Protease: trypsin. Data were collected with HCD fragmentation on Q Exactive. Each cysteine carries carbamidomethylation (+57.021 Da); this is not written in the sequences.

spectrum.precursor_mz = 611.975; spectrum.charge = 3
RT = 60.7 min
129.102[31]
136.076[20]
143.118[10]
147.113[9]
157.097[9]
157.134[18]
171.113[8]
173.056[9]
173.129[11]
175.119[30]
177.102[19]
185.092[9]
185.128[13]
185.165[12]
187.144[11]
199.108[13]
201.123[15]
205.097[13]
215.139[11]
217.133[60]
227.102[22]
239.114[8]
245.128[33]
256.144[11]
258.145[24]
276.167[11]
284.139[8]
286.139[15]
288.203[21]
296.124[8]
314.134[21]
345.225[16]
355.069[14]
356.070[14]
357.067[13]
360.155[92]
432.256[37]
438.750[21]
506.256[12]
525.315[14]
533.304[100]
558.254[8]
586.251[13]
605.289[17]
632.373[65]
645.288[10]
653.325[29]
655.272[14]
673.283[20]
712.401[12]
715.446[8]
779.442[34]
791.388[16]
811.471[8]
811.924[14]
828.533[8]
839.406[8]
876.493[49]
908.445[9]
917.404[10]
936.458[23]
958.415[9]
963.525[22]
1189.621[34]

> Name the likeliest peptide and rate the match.
1. N(deam)GIPFDPESPFVTSGIR - 98%

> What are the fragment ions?
175.119 → y1
288.203 → y2
345.225 → y3
432.256 → y4
533.304 → y5
632.373 → y6
779.442 → y7
876.493 → y8
438.750 → y8 2+
963.525 → y9
1189.621 → y11
173.056 → b2
286.139 → b3
645.288 → b6
958.415 → b9
258.145 → a3
296.124 → int(PES-H2O)
314.134 → int(PES)
360.155 → int(PFD)
558.254 → int(PESPF)
586.251 → int(PFDPE)
673.283 → int(PFDPES)